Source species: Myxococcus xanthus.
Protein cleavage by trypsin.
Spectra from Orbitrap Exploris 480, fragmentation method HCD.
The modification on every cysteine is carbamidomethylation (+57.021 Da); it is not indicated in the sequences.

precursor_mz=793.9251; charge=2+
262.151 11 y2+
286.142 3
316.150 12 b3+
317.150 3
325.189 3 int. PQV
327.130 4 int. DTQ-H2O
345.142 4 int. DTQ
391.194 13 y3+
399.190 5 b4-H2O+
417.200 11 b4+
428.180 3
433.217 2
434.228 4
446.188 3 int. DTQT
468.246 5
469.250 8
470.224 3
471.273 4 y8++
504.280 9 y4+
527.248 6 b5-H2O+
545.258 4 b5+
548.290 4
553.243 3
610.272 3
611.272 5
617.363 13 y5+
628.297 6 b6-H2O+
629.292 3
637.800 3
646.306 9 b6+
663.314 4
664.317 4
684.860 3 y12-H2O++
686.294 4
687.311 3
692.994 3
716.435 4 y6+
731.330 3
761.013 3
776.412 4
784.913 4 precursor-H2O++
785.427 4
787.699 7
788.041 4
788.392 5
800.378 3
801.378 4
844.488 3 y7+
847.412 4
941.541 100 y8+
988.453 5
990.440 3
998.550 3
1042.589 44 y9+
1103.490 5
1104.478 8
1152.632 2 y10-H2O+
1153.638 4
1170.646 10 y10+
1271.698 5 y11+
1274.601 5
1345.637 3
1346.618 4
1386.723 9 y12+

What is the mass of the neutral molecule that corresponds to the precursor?
By the relation M = (m/z − 1.00728) × 2, M is 1585.836 Da.

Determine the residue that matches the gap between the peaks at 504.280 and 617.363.
Gap of 113.083 observed, consistent with residue mass 113.084 for leucine or isoleucine (L/I).

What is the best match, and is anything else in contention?
SLDTQTPQVLIESR (almost certain)